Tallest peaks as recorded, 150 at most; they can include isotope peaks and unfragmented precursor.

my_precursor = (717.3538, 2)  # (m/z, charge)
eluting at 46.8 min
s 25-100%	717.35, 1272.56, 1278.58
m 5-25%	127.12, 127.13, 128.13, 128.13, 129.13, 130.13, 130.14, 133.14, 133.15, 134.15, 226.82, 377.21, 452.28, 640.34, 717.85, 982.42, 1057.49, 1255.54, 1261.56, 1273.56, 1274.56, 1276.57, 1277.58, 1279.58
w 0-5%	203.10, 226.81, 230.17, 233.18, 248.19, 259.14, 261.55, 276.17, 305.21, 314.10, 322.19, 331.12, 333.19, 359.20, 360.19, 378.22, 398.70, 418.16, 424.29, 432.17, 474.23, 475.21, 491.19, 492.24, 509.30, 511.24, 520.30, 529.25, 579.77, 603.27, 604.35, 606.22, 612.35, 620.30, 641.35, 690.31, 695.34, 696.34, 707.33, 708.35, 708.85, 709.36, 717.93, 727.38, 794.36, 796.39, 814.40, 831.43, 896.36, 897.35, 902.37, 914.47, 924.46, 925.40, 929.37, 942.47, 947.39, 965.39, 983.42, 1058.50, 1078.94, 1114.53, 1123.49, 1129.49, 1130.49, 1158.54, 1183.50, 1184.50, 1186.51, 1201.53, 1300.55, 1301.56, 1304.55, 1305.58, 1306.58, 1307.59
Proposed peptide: [TMTpro]-FGMSSQDTTR
Certainty: very high, 99%
PTMs: a TMTpro tag on the N-terminus
Chemical formula: C53[13C]7H97N15[15N]2O21S
Matched intensity: 60%
Cleavages seen: 8 of 9
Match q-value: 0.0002
Source protein: Purine-binding chemotaxis protein CheW (cheW, Q6MHR9)
Location: 69-78
Organism: Bdellovibrio bacteriovorus
Neutral mass: 1432.693 Da
Stretches of unproven order: T9-R10
Explained peaks: 127.12 -> tag reporter, 127.13 -> tag reporter, 128.13 -> tag reporter, 128.13 -> tag reporter, 129.13 -> tag reporter, 130.13 -> tag reporter, 130.14 -> tag reporter, 133.14 -> tag reporter, 133.15 -> tag reporter, 134.15 -> tag reporter, 259.14 -> y2-NH3, 276.17 -> y2, 305.21 -> whole tag, 331.12 -> int(SQD), 359.20 -> y3-H2O, 360.19 -> y3-NH3, 377.21 -> y3, 378.22 -> y3 M+1, 418.16 -> int(SSQD), 424.29 -> a1, 432.17 -> int(SQDT), 452.28 -> b1, 474.23 -> y4-H2O, 475.21 -> y4-NH3, 492.24 -> y4, 509.30 -> b2, 603.27 -> y5-NH3, 612.35 -> a3, 620.30 -> y5, 640.34 -> b3, 641.35 -> b3 M+1, 690.31 -> y6-NH3, 707.33 -> y6, 708.35 -> precursor-H2O 2+, 708.85 -> precursor-H2O 2+ M+1, 709.36 -> b4-H2O, 717.35 -> precursor 2+, 717.85 -> precursor 2+ M+1, 727.38 -> b4, 794.36 -> y7, 796.39 -> b5-H2O, 814.40 -> b5, 914.47 -> a6, 924.46 -> b6-H2O, 925.40 -> y8, 942.47 -> b6, 965.39 -> y9-NH3, 982.42 -> y9, 983.42 -> y9 M+1, 1057.49 -> b7, 1058.50 -> b7 M+1, 1158.54 -> b8

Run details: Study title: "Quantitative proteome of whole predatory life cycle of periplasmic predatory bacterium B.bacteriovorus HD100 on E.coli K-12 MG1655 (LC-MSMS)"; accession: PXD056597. Sampled organism(s): Bdellovibrio bacteriovorus HD100. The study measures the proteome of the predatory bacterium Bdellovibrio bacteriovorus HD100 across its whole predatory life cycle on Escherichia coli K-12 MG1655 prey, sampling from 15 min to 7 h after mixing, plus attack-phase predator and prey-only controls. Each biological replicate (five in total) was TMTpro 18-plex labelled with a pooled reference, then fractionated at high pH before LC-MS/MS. Sample conditions: strain: HD100 and K-12 MG1655; material: cell pellet; genotype: wild type; medium: Ca/HEPES buffer. Cleavage enzyme: trypsin. Spectrometer: Orbitrap Fusion Lumos.